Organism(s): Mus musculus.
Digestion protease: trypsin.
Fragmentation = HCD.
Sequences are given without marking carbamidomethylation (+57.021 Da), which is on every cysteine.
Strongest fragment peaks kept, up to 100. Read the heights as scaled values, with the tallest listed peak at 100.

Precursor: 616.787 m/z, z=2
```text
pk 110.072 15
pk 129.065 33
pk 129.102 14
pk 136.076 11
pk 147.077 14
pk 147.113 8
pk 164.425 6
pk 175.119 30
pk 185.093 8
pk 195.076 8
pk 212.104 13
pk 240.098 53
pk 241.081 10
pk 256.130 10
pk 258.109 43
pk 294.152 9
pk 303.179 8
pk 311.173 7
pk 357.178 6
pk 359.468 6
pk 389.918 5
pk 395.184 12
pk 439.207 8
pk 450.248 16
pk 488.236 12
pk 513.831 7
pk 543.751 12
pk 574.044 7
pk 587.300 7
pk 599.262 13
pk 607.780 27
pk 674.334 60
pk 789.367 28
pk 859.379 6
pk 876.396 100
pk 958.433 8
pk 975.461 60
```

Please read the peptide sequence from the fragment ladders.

The precursor, m/z 616.787 with charge state 2+, has neutral mass 1231.559 Da.

y series read C-terminus first; origin at water plus a proton (19.018):
y1 175.119: +156.101 = R
y2 303.179: +128.060 = Q
y3 450.248: +147.069 = F
y4 587.300: +137.052 = H
y5 674.334: +87.034 = S
y6 789.367: +115.033 = D
y7 876.396: +87.029 = S
y8 975.461: +99.065 = V
Step from the last y ion to MH+: 257.11 = possibly A + W, or E + Q (order not shown)

From the N-terminus, the b series, with one proton (1.007) as its origin:
b2 258.109: +257.102 = possibly A + W, or C(+57.02) + P, or E + Q (order not shown)
b3 357.178: +99.069 = V

From these steps alone: [gap 257.102]VSDSHFQR.

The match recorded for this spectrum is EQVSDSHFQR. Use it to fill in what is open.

Gap 257.102 -> EQ (257.101)
Calculated mass 1231.558 Da; observed 1231.559 Da.

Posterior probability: 0.99
Matched peaks: 876.396 [y(7)], 975.461 [y(8)], 674.334 [y(5)], 240.098 [b(2)-H2O], 258.109 [b(2)], 175.119 [y(1)], 789.367 [y(6)], 607.780 [p-H2O^2], 450.248 [y(3)], 110.072 [imm H], 395.184 [y(6)^2], 543.751 [y(9)-NH3^2], 488.236 [y(8)^2], 241.081 [b(2)-NH3], 303.179 [y(2)], 958.433 [y(8)-NH3], 587.300 [y(4)], 859.379 [y(7)-NH3], 357.178 [b(3)]